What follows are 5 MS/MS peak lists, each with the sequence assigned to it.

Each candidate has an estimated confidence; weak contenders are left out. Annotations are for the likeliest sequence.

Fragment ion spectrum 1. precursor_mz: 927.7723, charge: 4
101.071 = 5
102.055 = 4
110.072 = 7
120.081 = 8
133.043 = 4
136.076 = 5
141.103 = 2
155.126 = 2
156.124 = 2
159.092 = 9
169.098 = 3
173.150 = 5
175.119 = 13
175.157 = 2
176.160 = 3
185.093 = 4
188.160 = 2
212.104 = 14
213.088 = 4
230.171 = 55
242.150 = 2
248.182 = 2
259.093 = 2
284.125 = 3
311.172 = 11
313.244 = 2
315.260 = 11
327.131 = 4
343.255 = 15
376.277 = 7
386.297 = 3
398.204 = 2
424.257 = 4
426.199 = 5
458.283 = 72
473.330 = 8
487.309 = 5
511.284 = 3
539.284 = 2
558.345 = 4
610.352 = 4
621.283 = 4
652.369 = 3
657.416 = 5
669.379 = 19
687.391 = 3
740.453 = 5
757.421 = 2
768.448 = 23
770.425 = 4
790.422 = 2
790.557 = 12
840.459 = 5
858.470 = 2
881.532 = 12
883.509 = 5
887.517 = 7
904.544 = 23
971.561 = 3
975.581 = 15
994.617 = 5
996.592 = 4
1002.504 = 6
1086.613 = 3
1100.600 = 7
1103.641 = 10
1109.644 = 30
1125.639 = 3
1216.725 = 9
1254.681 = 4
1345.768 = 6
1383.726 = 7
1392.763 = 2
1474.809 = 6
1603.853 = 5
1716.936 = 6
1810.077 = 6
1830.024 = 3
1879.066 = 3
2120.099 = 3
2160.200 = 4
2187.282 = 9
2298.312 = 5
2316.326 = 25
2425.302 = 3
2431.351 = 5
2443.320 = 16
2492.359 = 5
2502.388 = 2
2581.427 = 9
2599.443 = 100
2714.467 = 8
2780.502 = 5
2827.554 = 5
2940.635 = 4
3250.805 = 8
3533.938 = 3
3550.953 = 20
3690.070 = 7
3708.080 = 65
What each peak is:
* 175.119 = y(1)
* 904.544 = y(6)
* 975.581 = y(7)
* 1103.641 = y(8)
* 1216.725 = y(9)
* 1345.768 = y(10)
* 1474.809 = y(11)
* 1603.853 = y(12)
* 1716.936 = y(13)
* 1830.024 = y(14)
* 2187.282 = y(15)
* 2316.326 = y(16)
* 2431.351 = y(17)
* 2502.388 = y(18)
* 2599.443 = y(19)
* 2714.467 = y(20)
* 2827.554 = y(21)
* 2940.635 = y(22)
* 3250.805 = y(25)
* 343.255 = b(1)
* 458.283 = b(2)
* 669.379 = b(4)
* 768.448 = b(5)
* 881.532 = b(6)
* 994.617 = b(7)
* 1109.644 = b(8)
* 1392.763 = b(11)
* 1879.066 = b(13)
* 2492.359 = b(18)
* 3533.938 = b(26)
* 887.517 = y(6)-NH3
* 1086.613 = y(8)-NH3
* 2298.312 = y(16)-H2O
* 2581.427 = y(19)-H2O
* 315.260 = a(1)
* 740.453 = a(5)
* 3708.080 = prec
* 141.103 = int(PA-CO)
* 169.098 = int(PA)
* 185.093 = int(DP-CO)
* 212.104 = int(PN)
* 213.088 = int(DP)
* 242.150 = int(IQ)
* 259.093 = int(EE)
* 284.125 = int(DPA)
* 311.172 = int(PNV)
* 327.131 = int(DPN)
* 398.204 = int(QAPT)
* 424.257 = int(PNVL)
* 426.199 = int(DPNV)
* 487.309 = int(EK(tmt))
* 652.369 = int(PNVLLD)
* 770.425 = int(PADEK(tmt))
* 883.509 = int(PADEK(tmt)L)
* 101.071 = imm. Q
* 102.055 = imm. E
* 230.171 = cleaved tag
Likeliest peptide: (tmt)-IDPNVLLDPADEK(tmt)LLEEEIQAPTSSK(tmt)R (0.99)
Explained intensity: 76%
Source protein: RNA polymerase II-associated factor 1 homolog (PAF1, Q8N7H5)
Position in protein: 94-120
Order not fixed by the main ion series: P3-N4, P22-K26

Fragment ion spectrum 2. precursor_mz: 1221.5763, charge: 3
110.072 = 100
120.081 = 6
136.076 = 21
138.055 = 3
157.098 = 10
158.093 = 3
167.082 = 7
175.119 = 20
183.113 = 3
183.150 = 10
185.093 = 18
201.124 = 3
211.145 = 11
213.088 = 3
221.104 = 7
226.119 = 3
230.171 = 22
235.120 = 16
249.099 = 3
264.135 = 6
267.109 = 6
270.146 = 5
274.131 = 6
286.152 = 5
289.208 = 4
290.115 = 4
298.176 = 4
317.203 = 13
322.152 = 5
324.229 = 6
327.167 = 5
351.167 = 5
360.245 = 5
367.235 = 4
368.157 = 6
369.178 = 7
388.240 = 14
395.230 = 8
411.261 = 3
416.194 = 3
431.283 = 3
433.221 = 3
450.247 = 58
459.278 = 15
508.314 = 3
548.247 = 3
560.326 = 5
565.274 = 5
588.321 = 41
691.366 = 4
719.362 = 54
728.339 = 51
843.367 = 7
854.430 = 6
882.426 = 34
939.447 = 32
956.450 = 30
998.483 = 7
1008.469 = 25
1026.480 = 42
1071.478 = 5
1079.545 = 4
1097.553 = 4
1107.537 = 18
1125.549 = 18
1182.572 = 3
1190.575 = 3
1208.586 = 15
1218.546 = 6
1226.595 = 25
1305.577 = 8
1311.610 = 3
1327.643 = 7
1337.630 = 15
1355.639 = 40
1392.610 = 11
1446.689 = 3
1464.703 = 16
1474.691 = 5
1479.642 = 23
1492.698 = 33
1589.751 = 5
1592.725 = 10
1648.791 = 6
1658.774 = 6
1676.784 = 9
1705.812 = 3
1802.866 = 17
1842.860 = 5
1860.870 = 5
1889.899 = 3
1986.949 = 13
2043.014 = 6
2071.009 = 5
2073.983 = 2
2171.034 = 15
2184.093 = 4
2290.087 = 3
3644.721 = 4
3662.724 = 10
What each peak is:
* 175.119 = y(1)
* 450.247 = y(3)
* 565.274 = y(4)
* 728.339 = y(5)
* 843.367 = y(6)
* 956.450 = y(7)
* 1071.478 = y(8)
* 1218.546 = y(9)
* 1305.577 = y(10)
* 1392.610 = y(11)
* 1479.642 = y(12)
* 1592.725 = y(13)
* 1705.812 = y(14)
* 1802.866 = y(15)
* 1889.899 = y(16)
* 1986.949 = y(17)
* 2073.983 = y(18)
* 2171.034 = y(19)
* 317.203 = b(1)
* 388.240 = b(2)
* 459.278 = b(3)
* 588.321 = b(4)
* 719.362 = b(5)
* 882.426 = b(6)
* 939.447 = b(7)
* 1026.480 = b(8)
* 1125.549 = b(9)
* 1226.595 = b(10)
* 1355.639 = b(11)
* 1492.698 = b(12)
* 1589.751 = b(13)
* 1676.784 = b(14)
* 1860.870 = b(16)
* 2071.009 = b(18)
* 2184.093 = b(19)
* 158.093 = y(1)-NH3
* 286.152 = y(2)-NH3
* 433.221 = y(3)-NH3
* 548.247 = y(4)-NH3
* 2290.087 = y(20)-H2O
* 1008.469 = b(8)-H2O
* 1107.537 = b(9)-H2O
* 1208.586 = b(10)-H2O
* 1337.630 = b(11)-H2O
* 1474.691 = b(12)-H2O
* 1658.774 = b(14)-H2O
* 1842.860 = b(16)-H2O
* 289.208 = a(1)
* 360.245 = a(2)
* 431.283 = a(3)
* 560.326 = a(4)
* 691.366 = a(5)
* 854.430 = a(6)
* 998.483 = a(8)
* 1097.553 = a(9)
* 1327.643 = a(11)
* 1464.703 = a(12)
* 1648.791 = a(14)
* 2043.014 = a(18)
* 3662.724 = prec
* 157.098 = int(PS-CO)
* 167.082 = int(PS-H2O)
* 183.113 = int(VT-H2O)
* 183.150 = int(PL-CO)
* 185.093 = int(PS)
* 201.124 = int(VT)
* 211.145 = int(PL)
* 235.120 = int(HP)
* 249.099 = int(EH-H2O)
* 267.109 = int(EH)
* 298.176 = int(SPL)
* 322.152 = int(HPS)
* 324.229 = int(PLL)
* 368.157 = int(TEH)
* 369.178 = int(PSPS)
* 395.230 = int(PSPL)
* 411.261 = int(SPLL)
* 508.314 = int(PSPLL)
* 110.072 = imm. H
* 120.081 = imm. F
* 136.076 = imm. Y
* 230.171 = cleaved tag
Likeliest peptide: (tmt)-SAAEMYGSVTEHPSPSPLLSSSFDLDYDFQR (0.99)
Explained intensity: 94%
Source protein: Heterogeneous nuclear ribonucleoproteins C1/C2 (HNRNPC, P07910)
Position in protein: 100-130
Order not fixed by the main ion series: F29-Q30

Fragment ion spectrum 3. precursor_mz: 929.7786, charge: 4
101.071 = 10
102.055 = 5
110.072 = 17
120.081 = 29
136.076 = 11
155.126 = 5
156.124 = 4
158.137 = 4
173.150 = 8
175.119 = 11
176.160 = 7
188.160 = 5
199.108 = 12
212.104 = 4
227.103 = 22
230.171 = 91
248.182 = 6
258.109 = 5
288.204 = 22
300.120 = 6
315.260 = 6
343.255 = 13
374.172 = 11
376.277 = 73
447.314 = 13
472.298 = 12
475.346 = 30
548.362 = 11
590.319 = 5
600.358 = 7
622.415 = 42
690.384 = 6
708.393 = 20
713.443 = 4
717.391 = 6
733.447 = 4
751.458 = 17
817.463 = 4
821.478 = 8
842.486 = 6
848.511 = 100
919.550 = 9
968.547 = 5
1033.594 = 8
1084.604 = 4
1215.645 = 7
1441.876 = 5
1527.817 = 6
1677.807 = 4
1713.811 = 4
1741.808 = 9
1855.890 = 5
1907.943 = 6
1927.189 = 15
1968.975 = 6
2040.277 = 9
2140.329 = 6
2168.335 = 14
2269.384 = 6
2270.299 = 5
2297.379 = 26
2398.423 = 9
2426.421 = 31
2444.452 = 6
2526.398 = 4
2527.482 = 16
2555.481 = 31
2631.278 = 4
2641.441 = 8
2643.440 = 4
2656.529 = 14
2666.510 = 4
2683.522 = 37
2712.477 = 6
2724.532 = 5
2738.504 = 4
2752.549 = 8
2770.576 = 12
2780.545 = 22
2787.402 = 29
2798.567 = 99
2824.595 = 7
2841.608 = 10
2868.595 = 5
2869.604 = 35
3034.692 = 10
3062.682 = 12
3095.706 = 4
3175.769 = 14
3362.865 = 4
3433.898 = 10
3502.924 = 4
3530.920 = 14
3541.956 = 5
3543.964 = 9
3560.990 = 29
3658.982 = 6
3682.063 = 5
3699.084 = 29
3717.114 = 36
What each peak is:
* 376.277 = y(1)
* 475.346 = y(2)
* 622.415 = y(3)
* 751.458 = y(4)
* 848.511 = y(5)
* 919.550 = y(6)
* 1033.594 = y(7)
* 343.255 = b(1)
* 472.298 = b(2)
* 600.358 = b(3)
* 713.443 = b(4)
* 842.486 = b(5)
* 1084.604 = b(7)
* 1441.876 = b(8)
* 1927.189 = b(10)
* 2040.277 = b(11)
* 2168.335 = b(12)
* 2297.379 = b(13)
* 2426.421 = b(14)
* 2683.522 = b(16)
* 2868.595 = b(18)
* 733.447 = y(4)-H2O
* 2666.510 = b(16)-NH3
* 2780.545 = b(17)-NH3
* 315.260 = a(1)
* 2140.329 = a(12)
* 2269.384 = a(13)
* 2398.423 = a(14)
* 374.172 = int(PEF)
* 101.071 = imm. Q
* 102.055 = imm. E
* 120.081 = imm. F
* 230.171 = cleaved tag
Likeliest peptide: (tmt)-LEQLELEK(tmt)QK(tmt)LQEEQENAPEFVK(tmt) (0.99)
Explained intensity: 46%
Source protein: Protein FAM107B (FAM107B, Q9H098)
Position in protein: 91-113
Order not fixed by the main ion series: L6-E7, Q9-K10, Q15-E16

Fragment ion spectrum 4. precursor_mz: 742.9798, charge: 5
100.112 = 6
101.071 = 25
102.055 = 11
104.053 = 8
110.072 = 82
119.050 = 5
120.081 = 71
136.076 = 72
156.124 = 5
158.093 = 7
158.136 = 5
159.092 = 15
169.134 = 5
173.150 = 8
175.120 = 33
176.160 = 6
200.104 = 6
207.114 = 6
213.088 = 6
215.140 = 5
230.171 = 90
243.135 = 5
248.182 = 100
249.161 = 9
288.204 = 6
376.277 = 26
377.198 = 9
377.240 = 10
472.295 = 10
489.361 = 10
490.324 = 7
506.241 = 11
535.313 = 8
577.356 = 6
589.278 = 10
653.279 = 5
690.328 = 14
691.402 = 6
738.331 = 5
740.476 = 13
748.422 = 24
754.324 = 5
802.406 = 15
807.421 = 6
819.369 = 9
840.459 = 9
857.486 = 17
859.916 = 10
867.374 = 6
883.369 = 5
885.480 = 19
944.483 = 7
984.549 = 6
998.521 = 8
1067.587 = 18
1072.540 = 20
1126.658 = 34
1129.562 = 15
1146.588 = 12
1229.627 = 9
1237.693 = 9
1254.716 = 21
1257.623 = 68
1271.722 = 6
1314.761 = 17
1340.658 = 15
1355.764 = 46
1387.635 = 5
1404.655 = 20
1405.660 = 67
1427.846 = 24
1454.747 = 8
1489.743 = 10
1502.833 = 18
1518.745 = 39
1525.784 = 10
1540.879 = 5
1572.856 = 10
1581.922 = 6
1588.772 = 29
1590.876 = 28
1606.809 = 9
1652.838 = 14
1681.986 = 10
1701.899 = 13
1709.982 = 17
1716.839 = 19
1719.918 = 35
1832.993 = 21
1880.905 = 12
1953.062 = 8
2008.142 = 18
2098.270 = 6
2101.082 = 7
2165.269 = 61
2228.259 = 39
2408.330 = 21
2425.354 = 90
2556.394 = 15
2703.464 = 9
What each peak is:
* 175.120 = y(1)
* 740.476 = y(4)
* 1126.658 = y(8)
* 1254.716 = y(9)
* 1355.764 = y(10)
* 1502.833 = y(11)
* 535.313 = b(3)
* 807.421 = b(6)
* 944.483 = b(7)
* 1072.540 = b(8)
* 1129.562 = b(9)
* 1257.623 = b(10)
* 1404.655 = b(11)
* 1588.772 = b(13)
* 1716.839 = b(14)
* 158.093 = y(1)-NH3
* 1237.693 = y(9)-NH3
* 1340.658 = b(11)-CH4SO
* 1387.635 = b(11)-NH3
* 1652.838 = b(14)-CH4SO
* 1229.627 = a(10)
* 101.071 = imm. Q
* 102.055 = imm. E
* 104.053 = imm. M
* 110.072 = imm. H
* 120.081 = imm. F
* 136.076 = imm. Y
* 230.171 = cleaved tag
Likeliest peptide: (tmt)-AYAANSHQGQM(ox)LAQYIESFTQGSIEAHK(tmt)R (0.99)
Explained intensity: 41%
Source protein: Dipeptidyl peptidase 3 (DPP3, Q9NY33)
Position in protein: 267-295
Order not fixed by the main ion series: A1-A3, A4-S6, L12-A13, Y15-S18, G22-E25, A26-K28

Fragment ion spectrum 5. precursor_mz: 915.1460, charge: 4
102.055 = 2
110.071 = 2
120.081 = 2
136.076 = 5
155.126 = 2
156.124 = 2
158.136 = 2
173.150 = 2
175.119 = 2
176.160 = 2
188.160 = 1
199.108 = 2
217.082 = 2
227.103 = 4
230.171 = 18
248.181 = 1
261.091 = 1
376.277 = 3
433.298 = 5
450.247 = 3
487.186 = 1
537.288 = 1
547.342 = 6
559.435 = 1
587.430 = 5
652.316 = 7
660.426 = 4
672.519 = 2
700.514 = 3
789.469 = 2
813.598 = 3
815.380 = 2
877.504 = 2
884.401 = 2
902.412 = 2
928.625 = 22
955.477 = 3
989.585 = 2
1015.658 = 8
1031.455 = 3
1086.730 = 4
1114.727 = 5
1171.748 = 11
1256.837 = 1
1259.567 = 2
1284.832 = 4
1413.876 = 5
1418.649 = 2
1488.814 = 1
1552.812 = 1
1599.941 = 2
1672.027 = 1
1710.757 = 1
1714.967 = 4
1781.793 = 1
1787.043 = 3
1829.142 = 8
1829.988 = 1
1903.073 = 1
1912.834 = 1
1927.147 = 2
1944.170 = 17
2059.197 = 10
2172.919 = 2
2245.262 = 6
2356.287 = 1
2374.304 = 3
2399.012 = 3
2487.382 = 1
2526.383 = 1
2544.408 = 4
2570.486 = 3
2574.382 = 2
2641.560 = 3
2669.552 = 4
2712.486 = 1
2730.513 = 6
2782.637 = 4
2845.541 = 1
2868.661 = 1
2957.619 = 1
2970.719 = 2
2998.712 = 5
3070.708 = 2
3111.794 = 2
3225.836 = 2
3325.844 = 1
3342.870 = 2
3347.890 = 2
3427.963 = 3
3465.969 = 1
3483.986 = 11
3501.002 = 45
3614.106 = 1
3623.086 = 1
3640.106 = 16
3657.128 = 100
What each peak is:
* 175.119 = y(1)
* 450.247 = y(3)
* 955.477 = y(7)
* 1418.649 = y(11)
* 1710.757 = y(13)
* 1781.793 = y(14)
* 1912.834 = y(15)
* 2172.919 = y(17)
* 2399.012 = y(19)
* 537.288 = b(3)
* 652.316 = b(4)
* 815.380 = b(5)
* 902.412 = b(6)
* 1031.455 = b(7)
* 1259.567 = b(9)
* 884.401 = b(6)-H2O
* 102.055 = imm. E
* 120.081 = imm. F
* 136.076 = imm. Y
* 230.171 = cleaved tag
Likeliest peptide: (tmt)-SGYDYSELDPEMEMAYEGQYDAYRDQFR (0.90)
Explained intensity: 13%
Source protein: A-kinase anchor protein 8-like (AKAP8L, Q9ULX6)
Position in protein: 142-169
Order not fixed by the main ion series: S1-Y3, L8-D9, P10-E11, M12-E13, Y16-E17, G18-D21, A22-D25, Q26-F27

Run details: This one is from Homo sapiens. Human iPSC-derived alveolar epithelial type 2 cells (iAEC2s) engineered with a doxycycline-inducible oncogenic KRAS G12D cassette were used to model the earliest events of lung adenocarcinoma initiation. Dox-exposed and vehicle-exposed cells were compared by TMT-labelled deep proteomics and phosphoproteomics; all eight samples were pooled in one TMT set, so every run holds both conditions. For digestion, trypsin was used. MS/MS acquired on Q Exactive HF-X. Note that fragments of known charge are reported as if singly charged.